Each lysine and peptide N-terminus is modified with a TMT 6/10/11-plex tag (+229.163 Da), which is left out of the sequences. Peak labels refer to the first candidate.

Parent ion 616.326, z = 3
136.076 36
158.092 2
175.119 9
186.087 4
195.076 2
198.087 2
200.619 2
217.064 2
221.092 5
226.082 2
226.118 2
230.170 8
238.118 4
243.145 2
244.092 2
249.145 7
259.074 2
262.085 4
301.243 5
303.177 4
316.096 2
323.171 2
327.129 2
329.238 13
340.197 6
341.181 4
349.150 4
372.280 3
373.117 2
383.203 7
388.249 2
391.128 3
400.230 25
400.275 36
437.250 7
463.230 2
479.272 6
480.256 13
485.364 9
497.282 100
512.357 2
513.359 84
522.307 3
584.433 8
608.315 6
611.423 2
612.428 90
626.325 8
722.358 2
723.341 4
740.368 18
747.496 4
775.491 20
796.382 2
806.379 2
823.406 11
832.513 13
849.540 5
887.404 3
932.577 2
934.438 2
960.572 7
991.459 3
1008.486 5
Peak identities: 497.282 is y5, 612.428 is b4, 513.359 is b3, 400.275 is b2, 136.076 is Y immonium, 400.230 is y4, 775.491 is b5, 740.368 is y7, 832.513 is b6, 329.238 is b1, 480.256 is y5-17, 823.406 is y8-64, 175.119 is y1, 485.364 is a3, 584.433 is a4, 626.325 is y6, 230.170 is tag ion, 383.203 is y4-17, 960.572 is b7, 249.145 is y5^2, 608.315 is y6-18, 301.243 is a1, 221.092 is internal-YG, 1008.486 is y10-64, 262.085 is internal-M[Oxidation]N, 303.177 is y3, 186.087 is internal-GQ, 747.496 is a5, 349.150 is internal-YGQ, 723.341 is y7-17, 887.404 is y8, 372.280 is a2, 391.128 is internal-M[Oxidation]NE, 244.092 is internal-NE, 226.118 is internal-PGA, 226.082 is internal-NE-18, 323.171 is internal-PPGA, 932.577 is a7, 373.117 is internal-M[Oxidation]NE-18, 158.092 is y1-17, 722.358 is y7-18, 200.619 is y4^2
Best hit: VALVYGQM[Oxidation]NEPPGAR, probability 0.99
Modified residues: oxidation on M8
Matched intensity: 90%
Backbone bonds with an ion: 13 of 14
Measured neutral mass: 1845.956 Da

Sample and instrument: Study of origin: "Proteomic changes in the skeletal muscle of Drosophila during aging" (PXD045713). The material is from Drosophila melanogaster. Sample details: run type: fraction series; strain: w1118; material: thorax (skeletal muscle), male; mixed conditions: age 1 week and 8 weeks; fraction: 5. The protease here was trypsin. How were the spectra acquired? On Orbitrap Fusion, using HCD.